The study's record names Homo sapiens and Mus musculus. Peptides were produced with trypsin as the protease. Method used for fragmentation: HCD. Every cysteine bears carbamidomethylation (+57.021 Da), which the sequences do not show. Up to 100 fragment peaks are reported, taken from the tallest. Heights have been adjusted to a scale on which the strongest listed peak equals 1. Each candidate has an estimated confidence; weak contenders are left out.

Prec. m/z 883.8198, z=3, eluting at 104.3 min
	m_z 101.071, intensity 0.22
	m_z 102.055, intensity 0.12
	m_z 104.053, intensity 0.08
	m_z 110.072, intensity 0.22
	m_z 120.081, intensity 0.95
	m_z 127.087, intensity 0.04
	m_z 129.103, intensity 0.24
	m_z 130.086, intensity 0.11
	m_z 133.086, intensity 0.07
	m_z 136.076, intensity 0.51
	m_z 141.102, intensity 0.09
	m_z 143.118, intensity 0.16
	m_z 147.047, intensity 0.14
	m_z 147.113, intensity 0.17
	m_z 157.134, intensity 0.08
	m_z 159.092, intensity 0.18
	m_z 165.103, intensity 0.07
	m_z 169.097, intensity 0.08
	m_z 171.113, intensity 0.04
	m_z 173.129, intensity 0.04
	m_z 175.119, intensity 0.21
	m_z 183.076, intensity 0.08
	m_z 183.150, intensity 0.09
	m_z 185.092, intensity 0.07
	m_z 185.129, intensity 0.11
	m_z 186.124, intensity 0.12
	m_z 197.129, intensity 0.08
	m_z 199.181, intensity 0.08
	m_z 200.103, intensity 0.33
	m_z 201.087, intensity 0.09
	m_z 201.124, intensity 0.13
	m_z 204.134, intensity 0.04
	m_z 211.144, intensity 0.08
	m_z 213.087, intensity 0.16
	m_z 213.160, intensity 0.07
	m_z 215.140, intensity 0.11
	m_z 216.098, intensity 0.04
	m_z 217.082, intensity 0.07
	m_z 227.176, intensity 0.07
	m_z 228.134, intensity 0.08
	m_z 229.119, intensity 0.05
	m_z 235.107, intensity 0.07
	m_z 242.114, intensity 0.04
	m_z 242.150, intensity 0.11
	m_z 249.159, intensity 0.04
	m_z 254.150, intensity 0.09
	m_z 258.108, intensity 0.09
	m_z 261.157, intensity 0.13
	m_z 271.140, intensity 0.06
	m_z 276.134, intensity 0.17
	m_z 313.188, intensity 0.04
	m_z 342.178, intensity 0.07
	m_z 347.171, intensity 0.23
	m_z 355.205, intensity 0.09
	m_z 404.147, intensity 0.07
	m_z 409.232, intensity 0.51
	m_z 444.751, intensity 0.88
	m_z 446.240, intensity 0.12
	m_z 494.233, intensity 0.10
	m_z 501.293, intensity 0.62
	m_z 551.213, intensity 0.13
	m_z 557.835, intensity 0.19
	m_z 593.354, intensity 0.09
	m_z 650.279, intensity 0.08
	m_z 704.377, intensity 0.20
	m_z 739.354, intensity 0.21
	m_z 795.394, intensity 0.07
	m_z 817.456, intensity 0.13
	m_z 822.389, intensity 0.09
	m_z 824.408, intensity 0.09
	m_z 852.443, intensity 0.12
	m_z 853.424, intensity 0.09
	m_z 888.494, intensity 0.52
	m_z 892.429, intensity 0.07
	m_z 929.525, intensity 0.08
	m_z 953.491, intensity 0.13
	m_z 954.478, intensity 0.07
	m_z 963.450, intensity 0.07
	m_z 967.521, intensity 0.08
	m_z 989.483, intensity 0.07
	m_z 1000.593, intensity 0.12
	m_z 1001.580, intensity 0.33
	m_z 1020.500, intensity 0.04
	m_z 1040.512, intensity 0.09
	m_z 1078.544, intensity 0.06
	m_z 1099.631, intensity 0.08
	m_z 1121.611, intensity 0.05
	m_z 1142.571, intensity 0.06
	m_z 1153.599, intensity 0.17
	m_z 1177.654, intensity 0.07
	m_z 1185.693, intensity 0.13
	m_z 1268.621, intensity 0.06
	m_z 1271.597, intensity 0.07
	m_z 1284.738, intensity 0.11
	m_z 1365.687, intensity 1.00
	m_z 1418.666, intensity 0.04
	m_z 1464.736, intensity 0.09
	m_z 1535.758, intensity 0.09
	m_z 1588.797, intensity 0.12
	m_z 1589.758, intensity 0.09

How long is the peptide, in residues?
Residues: 25.

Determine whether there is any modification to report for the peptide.
Modifications to report: none.

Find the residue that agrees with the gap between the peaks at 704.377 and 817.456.
The gap is 113.079, which matches leucine or isoleucine (L/I), residue mass 113.084.

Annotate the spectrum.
{"H immonium": 110.07, "Y immonium": 136.08, "int(AV-CO)": 143.12, "int(AI-CO)": 157.13, "int(AV)": 171.11, "int(LS-CO)": 173.13, "y1": 175.12, "int(PL-CO)": 183.15, "int(DP-CO)": 185.09, "int(AI)": 185.13, "int(VP)": 197.13, "int(LL-CO)": 199.18, "int(LS)": 201.12, "int(PL)": 211.14, "int(DP)": 213.09, "int(TL)": 215.14, "int(LL)": 227.18, "int(ID)": 229.12, "int(GAI)": 242.15, "b8++": 409.23, "b9++": 444.75, "b5": 494.23, "b10++": 501.29, "b11++": 557.84, "b12++": 593.35, "b7": 704.38, "y6": 739.35, "b8": 817.46, "y7": 852.44, "b9": 888.49, "y8": 953.49, "b10": 1001.58, "y9": 1040.51, "y10": 1153.60, "b12": 1185.69, "y11": 1268.62, "y12": 1365.69, "y13": 1464.74}

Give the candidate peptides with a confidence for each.
HGAIDPLLALLAVPDLSTLACGYLR
How sure: high, 99%

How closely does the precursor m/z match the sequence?
Calculated m/z 883.8193 implies an error of +0.6 ppm.

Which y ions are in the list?
y1, y6, y7, y8, y9, y10, y11, y12 and y13.